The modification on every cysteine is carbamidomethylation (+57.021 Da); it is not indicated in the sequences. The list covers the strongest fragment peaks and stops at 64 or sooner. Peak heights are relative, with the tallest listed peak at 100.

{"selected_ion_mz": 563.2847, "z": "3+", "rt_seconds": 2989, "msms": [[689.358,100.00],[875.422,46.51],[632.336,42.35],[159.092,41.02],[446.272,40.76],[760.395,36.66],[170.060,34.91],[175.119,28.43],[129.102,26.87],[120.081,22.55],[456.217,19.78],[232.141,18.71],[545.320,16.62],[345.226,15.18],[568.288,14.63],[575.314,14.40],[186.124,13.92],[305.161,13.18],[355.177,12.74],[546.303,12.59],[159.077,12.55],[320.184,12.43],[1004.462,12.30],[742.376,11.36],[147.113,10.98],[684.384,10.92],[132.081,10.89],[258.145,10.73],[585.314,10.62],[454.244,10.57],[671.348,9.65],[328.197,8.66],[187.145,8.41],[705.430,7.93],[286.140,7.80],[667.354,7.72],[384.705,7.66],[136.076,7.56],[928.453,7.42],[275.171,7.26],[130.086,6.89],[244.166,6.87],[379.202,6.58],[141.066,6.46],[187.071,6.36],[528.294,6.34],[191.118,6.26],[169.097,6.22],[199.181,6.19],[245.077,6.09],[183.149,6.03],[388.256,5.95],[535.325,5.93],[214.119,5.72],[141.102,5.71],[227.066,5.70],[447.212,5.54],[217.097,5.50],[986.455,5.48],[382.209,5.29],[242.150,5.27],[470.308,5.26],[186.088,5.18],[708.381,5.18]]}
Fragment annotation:
689.358	y7
875.422	y9
632.336	y6
159.092	immonium W
446.272	y4
760.395	y8
175.119	y1
456.217	b8-NH3(2+)
232.141	y2
345.226	y3
568.288	b5-NH3
575.314	y5
186.124	int(GK)
355.177	b3-NH3
159.077	int(DA-CO)
1004.462	y10
684.384	b6
585.314	b5
454.244	b4-NH3
671.348	y7-H2O
328.197	y3-NH3
667.354	b6-NH3
928.453	b8
187.071	int(DA)
245.077	int(ED)
214.119	int(VN)
227.066	int(ED-H2O)
986.455	y10-H2O
186.088	int(AGG)
Peptide matches:
* WGKVNVEDAGGETLGR (0.99)
Mods: none
Monoisotopic mass: 1686.8325 Da
Mass error: -0.2 ppm
Bonds covered: 11 of 15
Residues whose order the peaks leave open: W1-N5

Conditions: Sample species: Homo sapiens. Experimental condition: clinical group: histologically normal; time: fetal; material: liver; extract: basic reversed-phase peptide fractionation; method: basic reversed-phase fractionation, LTQ Orbitrap Elite; fraction: 16. The peptide ions were fragmented by HCD.